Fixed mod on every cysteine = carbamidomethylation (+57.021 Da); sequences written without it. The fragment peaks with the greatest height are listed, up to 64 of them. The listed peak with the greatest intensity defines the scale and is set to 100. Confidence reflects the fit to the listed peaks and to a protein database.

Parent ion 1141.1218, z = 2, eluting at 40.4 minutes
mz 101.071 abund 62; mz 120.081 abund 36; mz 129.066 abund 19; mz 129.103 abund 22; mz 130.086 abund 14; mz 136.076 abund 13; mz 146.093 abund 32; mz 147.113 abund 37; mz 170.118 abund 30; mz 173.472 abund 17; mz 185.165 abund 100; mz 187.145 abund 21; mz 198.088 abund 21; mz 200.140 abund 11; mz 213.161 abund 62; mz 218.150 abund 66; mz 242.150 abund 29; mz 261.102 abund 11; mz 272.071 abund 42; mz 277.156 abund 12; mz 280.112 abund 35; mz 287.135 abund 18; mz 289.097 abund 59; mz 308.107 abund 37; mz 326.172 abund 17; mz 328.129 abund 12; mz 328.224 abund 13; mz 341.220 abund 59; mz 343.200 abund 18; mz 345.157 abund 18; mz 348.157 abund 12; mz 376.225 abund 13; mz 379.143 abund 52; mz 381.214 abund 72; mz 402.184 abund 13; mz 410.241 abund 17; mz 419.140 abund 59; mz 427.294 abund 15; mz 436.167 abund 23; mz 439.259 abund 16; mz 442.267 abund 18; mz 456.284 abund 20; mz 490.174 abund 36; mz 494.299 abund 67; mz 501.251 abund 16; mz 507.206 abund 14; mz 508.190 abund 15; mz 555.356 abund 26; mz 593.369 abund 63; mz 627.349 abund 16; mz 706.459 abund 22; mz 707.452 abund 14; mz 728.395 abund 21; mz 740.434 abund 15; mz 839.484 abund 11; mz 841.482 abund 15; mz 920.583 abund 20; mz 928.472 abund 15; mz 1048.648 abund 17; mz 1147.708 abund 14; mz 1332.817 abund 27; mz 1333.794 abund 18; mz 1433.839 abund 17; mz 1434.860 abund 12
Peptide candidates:
1) VIQCFAETGQVQK[hydroxyisobutyryl]IVLYAK, fairly confident
Mods: hydroxyisobutyrylation on K13 | Formula: C104H169N25O30S | Mass error: +4.5 ppm | Cleavages seen: 13 of 18 | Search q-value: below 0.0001 | Order not shown by the fragments: V1-I2, F5-E7, T8-Q10
Fragment matches:
mz 101.071 abund 62 immonium Q; mz 120.081 abund 36 immonium F; mz 129.066 abund 19 ?; mz 129.103 abund 22 y(1)-H2O; mz 130.086 abund 14 y(1)-NH3; mz 136.076 abund 13 immonium Y; mz 146.093 abund 32 ?; mz 147.113 abund 37 y(1); mz 170.118 abund 30 ?; mz 173.472 abund 17 ?; mz 185.165 abund 100 a(2); mz 187.145 abund 21 ?; mz 198.088 abund 21 ?; mz 200.140 abund 11 y(2)-H2O; mz 213.161 abund 62 b(2); mz 218.150 abund 66 y(2); mz 242.150 abund 29 ?; mz 261.102 abund 11 ?; mz 272.071 abund 42 ?; mz 277.156 abund 12 ?; mz 280.112 abund 35 ?; mz 287.135 abund 18 internal-TGQ; mz 289.097 abund 59 ?; mz 308.107 abund 37 ?; mz 326.172 abund 17 ?; mz 328.129 abund 12 ?; mz 328.224 abund 13 ?; mz 341.220 abund 59 b(3); mz 343.200 abund 18 ?; mz 345.157 abund 18 ?; mz 348.157 abund 12 internal-FAE; mz 376.225 abund 13 internal-VLY; mz 379.143 abund 52 internal-CFA; mz 381.214 abund 72 y(3); mz 402.184 abund 13 internal-IQC; mz 410.241 abund 17 ?; mz 419.140 abund 59 ?; mz 427.294 abund 15 internal-K[hydroxyisobutyryl]IV; mz 436.167 abund 23 internal-QCF; mz 439.259 abund 16 ?; mz 442.267 abund 18 internal-VQK[hydroxyisobutyryl]; mz 456.284 abund 20 internal-QK[hydroxyisobutyryl]I; mz 490.174 abund 36 ?; mz 494.299 abund 67 y(4); mz 501.251 abund 16 b(4); mz 507.206 abund 14 internal-QCFA; mz 508.190 abund 15 internal-CFAE; mz 555.356 abund 26 internal-VQK[hydroxyisobutyryl]I; mz 593.369 abund 63 y(5); mz 627.349 abund 16 ?; mz 706.459 abund 22 y(6); mz 707.452 abund 14 ?; mz 728.395 abund 21 ?; mz 740.434 abund 15 ?; mz 839.484 abund 11 ?; mz 841.482 abund 15 ?; mz 920.583 abund 20 y(7); mz 928.472 abund 15 ?; mz 1048.648 abund 17 y(8); mz 1147.708 abund 14 y(9); mz 1332.817 abund 27 ?; mz 1333.794 abund 18 ?; mz 1433.839 abund 17 y(12); mz 1434.860 abund 12 ?

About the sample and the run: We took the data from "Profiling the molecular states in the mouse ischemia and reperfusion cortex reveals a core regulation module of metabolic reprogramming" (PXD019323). Organism: Mus musculus. Peptides were generated by digestion with trypsin. Spectra were recorded on Q Exactive Plus using HCD fragmentation.